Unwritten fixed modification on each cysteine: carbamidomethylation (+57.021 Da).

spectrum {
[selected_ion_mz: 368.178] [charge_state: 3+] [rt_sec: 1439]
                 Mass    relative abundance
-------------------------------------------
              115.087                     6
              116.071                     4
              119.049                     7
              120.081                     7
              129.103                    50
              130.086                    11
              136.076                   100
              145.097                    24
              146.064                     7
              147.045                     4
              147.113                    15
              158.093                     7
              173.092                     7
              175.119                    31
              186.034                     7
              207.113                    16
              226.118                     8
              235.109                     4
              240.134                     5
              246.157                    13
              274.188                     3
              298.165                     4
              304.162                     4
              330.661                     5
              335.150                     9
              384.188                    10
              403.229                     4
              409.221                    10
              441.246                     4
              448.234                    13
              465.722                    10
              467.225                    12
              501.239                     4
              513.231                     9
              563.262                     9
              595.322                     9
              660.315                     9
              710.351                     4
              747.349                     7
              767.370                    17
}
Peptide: TAYGDKYER, very high
Modifications: none; Formula: C48H71N13O17; Monoisotopic mass: 1101.5091 Da; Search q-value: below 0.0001; Order not shown by the fragments: none
Fragment assignments: imm Y 136.076 | a2 145.097 | y1-17 158.093 | b2 173.092 | y1 175.119 | internal AY-28 207.113 | internal AY 235.109 | y4^2+ 298.165 | y2 304.162 | y6^2+ 384.188 | y7^2+ 465.722 | y3 467.225 | y8^2+ 501.239 | y4 595.322 | y5 710.351 | y6 767.370

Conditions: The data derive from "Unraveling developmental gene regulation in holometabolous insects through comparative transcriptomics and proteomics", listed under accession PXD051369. This one is from Bombyx mori. Experimental condition: material: whole animal; time: pupa, day 3 post-pupation; stage: pupa. Protein cleavage by trypsin. Setup: Orbitrap Exploris 480, HCD.